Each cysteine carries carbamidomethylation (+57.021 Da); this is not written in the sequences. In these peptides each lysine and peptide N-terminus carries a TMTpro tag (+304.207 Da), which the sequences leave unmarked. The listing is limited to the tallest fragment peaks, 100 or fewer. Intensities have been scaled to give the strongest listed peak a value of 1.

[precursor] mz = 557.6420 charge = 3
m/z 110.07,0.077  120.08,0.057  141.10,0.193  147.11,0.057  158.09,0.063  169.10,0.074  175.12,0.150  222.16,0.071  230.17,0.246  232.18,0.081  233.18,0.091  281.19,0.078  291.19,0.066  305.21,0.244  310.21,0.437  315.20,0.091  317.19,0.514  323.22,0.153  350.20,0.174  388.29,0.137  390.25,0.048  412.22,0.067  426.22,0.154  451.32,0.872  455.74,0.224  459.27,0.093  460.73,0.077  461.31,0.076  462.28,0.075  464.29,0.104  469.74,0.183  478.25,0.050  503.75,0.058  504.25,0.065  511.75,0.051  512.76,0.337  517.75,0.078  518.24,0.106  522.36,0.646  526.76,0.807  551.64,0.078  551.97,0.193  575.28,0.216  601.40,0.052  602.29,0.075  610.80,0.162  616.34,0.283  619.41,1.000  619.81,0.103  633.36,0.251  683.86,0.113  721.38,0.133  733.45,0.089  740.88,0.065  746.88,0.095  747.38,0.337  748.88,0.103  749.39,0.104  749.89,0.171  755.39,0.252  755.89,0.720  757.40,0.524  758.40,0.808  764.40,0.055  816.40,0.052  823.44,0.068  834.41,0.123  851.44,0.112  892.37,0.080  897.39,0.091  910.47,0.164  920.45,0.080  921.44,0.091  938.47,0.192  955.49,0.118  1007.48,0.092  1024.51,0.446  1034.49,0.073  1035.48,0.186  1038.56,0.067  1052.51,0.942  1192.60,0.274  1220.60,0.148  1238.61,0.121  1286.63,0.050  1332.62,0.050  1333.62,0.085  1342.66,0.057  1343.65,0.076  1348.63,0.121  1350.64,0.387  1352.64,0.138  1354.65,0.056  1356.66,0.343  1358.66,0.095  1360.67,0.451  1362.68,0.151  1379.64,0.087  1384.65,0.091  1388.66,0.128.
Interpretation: RGDMSSNPAK (prob. 0.99)
Modifications: only the fixed ones | Intensity explained: 54% | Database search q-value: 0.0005 | Source protein: Tenascin (TNC, P24821) | Protein positions: 877-886 | Residues the ladder does not order: G2-D3
Peak labels:
451.32 → y1
522.36 → y2
619.41 → y3
310.21 → y3^2+
733.45 → y4
1038.56 → y7
461.31 → b1
633.36 → b3
317.19 → b3^2+
764.40 → b4
851.44 → b5
426.22 → b5^2+
938.47 → b6
469.74 → b6^2+
1052.51 → b7
526.76 → b7^2+
575.28 → b8^2+
1220.60 → b9
610.80 → b9^2+
601.40 → y3-H2O
616.34 → b3-NH3
747.38 → b4-NH3
834.41 → b5-NH3
920.45 → b6-H2O
921.44 → b6-NH3
460.73 → b6-H2O^2+
1034.49 → b7-H2O
1035.48 → b7-NH3
517.75 → b7-H2O^2+
518.24 → b7-NH3^2+
602.29 → b9-NH3^2+
823.44 → a5
910.47 → a6
1024.51 → a7
1192.60 → a9
551.64 → p-H2O^3+
551.97 → p-NH3^3+
141.10 → int PA-CO
169.10 → int PA
305.21 → tag ion

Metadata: Sample species: Homo sapiens. Protein digestion was performed with trypsin. The spectra come from Orbitrap Exploris 480, and fragmentation was by HCD.